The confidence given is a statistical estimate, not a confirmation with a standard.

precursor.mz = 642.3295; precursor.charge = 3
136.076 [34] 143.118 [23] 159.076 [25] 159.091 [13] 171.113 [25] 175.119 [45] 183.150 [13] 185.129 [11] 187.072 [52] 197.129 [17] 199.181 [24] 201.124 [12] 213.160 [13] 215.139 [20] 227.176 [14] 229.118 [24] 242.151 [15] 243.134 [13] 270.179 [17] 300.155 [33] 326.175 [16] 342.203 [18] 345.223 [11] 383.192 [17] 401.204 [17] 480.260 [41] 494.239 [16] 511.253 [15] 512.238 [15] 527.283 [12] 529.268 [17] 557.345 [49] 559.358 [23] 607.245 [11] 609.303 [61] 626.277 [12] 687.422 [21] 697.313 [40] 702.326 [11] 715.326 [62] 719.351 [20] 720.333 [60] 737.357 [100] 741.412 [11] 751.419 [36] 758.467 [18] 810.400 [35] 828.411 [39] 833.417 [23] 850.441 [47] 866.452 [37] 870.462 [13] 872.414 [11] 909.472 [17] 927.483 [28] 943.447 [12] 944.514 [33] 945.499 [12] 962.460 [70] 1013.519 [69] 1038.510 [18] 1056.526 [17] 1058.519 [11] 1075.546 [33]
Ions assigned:
y1+ +R: 175.119
y4+ +YAA: 480.260
y5+ +E: 609.303
y6+ +Q: 737.357
y7+ +L: 850.441
b6+: 607.245
b7+ +L: 720.333
b8+ +L: 833.417
b9+ +E: 962.460
b10+ +L: 1075.546
y6-H2O+: 719.351
b7-H2O+: 702.326
b10-H2O++: 529.268
internal-GAL: 242.151
immonium Y: 136.076
Peptide matches:
- EDHPGALLELLQEYAAR (99%)
Mods: none; Calculated monoisotopic mass: 1923.9690 Da; Precursor error: -1.2 ppm; Cleavages seen: 9 of 16; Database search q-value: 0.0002; Protein match: Prephenate dehydratase (pheA, A0ABY3Z366); Residues: 204-220; Protein's organism: Streptomyces rimosus; Neutral mass: 1923.967 Da

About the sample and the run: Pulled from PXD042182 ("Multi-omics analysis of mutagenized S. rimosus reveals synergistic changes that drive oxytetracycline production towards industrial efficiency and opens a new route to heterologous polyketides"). Species sampled: Streptomyces rimosus subsp. rimosus. Sample conditions: material: cells. The peptides result from digestion with trypsin. The instrument in this experiment was Q Exactive HF. Fragment m/z values are singly charged equivalents where a charge could be assigned, and as recorded otherwise.